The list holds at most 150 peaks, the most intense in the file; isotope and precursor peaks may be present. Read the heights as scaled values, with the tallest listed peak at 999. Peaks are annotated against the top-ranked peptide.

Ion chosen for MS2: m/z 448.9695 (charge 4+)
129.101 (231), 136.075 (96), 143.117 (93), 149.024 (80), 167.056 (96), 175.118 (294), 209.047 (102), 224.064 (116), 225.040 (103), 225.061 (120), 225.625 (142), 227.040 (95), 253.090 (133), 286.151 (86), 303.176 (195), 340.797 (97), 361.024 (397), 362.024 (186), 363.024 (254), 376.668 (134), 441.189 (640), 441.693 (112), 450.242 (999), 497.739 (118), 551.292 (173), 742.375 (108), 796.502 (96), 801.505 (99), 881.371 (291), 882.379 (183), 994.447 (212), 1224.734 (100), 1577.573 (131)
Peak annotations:
- y1 +R, 175.118
- y2 +Q, 303.176
- y3^2 +F, 225.625
- y4 +T, 551.292
- b2 +DH, 253.090
- b6^2, 376.668
- b7 +E, 881.371
- b7^2, 441.189
- b8 +L, 994.447
- y2-NH3, 286.151
- b7^2+i, 441.693
- b7+i, 882.379
Likeliest peptide: DHDRLDELFTTFQR
Assignment confidence: 0.99
Monoisotopic mass: 1791.8540 Da | Precursor error: -2.8 ppm | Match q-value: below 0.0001 | Observed mass: 1791.849 Da | Residues whose order the peaks leave open: D1-H2, D3-D6, F9-T10

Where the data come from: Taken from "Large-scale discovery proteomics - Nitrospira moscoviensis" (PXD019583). Taxon: Nitrospira moscoviensis. Digestion protease: trypsin. The peptides were measured on Q Exactive.